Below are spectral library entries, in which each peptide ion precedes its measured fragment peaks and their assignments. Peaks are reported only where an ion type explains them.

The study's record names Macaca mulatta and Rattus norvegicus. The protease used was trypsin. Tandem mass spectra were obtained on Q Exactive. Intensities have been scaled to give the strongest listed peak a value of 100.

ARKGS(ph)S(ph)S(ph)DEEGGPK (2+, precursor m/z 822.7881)
(129.102,16) "y1-H2O"
(211.118,23) "b2-NH3"
(226.154,38) "y2-H2O"
(228.145,19) "b2"
(244.164,38) "y2"
(283.176,7) "y3-H2O"
(301.185,19) "y3"
(356.239,56) "b3"
(358.207,47) "y4"
(395.248,6) "b4-H2O"
(413.260,16) "b4"
(469.239,12) "y5-H2O"
(482.279,22) "b5-H3PO4"
(487.248,24) "y5"
(598.281,19) "y6-H2O"
(616.288,29) "y6"
(731.313,14) "y7"
(773.796,100) "precursor-H3PO4^2"
(898.311,6) "y8"
Confidence: almost certain, 99%

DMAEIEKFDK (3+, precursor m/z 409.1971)
(86.097,100) "imm. L/I"
(88.040,14) "a1"
(102.055,31) "imm. E"
(104.053,12) "imm. M"
(120.081,17) "imm. F"
(129.102,96) "y1-H2O"
(130.086,20) "y1-NH3"
(147.112,28) "y1"
(173.092,34) "internal-AE-CO"
(201.086,29) "internal-AE"
(215.138,10) "internal-EI-CO"
(219.079,50) "a2"
(243.133,4) "internal-EI"
(244.129,6) "y2-H2O"
(247.074,7) "b2"
(262.139,9) "y2"
(390.219,9) "y6^2"
(391.196,5) "y3-H2O"
(445.733,14) "y7-H2O^2"
(454.737,5) "y7^2"
(490.255,16) "y8^2"
(518.294,6) "internal-IEKF"
(519.291,5) "y4-H2O"
(537.304,14) "y4"
(648.330,6) "y5-H2O"
(666.343,23) "y5"
(779.424,28) "y6"
(908.466,5) "y7"
Confidence: almost certain, 99%

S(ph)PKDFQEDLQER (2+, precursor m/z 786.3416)
(167.081,10) "b2-H3PO4"
(175.118,22) "y1"
(226.154,13) "internal-PK"
(265.058,5) "b2"
(295.176,85) "b3-H3PO4"
(304.161,7) "y2"
(341.181,4) "internal-PKD"
(410.202,18) "b4-H3PO4"
(432.218,8) "y3"
(545.302,32) "y4"
(557.269,6) "b5-H3PO4"
(654.311,15) "y10^2"
(660.328,16) "y5"
(685.333,2) "b6-H3PO4"
(702.838,41) "y11^2"
(737.348,89) "precursor-H3PO4^2"
(789.373,19) "y6"
(900.405,5) "y7-NH3"
(917.430,22) "y7"
(929.397,8) "b8-H3PO4"
(1064.495,46) "y8"
(1162.503,5) "y9-NH3"
(1179.524,100) "y9"
Confidence: almost certain, 99%